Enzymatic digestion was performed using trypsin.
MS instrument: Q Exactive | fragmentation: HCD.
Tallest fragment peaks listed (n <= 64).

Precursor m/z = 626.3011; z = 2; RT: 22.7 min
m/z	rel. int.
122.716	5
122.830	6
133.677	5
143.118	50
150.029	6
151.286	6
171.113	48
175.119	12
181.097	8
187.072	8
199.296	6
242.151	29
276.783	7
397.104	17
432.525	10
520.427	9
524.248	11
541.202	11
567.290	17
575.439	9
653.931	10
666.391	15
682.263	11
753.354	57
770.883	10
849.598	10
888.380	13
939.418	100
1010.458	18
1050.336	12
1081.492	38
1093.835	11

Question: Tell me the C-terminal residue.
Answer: It is arginine (R).

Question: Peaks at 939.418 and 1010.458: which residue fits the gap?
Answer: The match is alanine (A): gap 71.040, residue mass 71.037.

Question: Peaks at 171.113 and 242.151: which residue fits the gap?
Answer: The distance between the peaks is 71.038, which fits the residue mass of alanine (A), 71.037.

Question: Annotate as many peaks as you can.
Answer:
143.118	a2
171.113	b2
175.119	y1
187.072	int. GE
242.151	b3
567.290	y4
753.354	y6
939.418	y8
1010.458	y9
1081.492	y10

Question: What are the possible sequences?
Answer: GIAAGEGEQTYR
Posterior probability: 0.99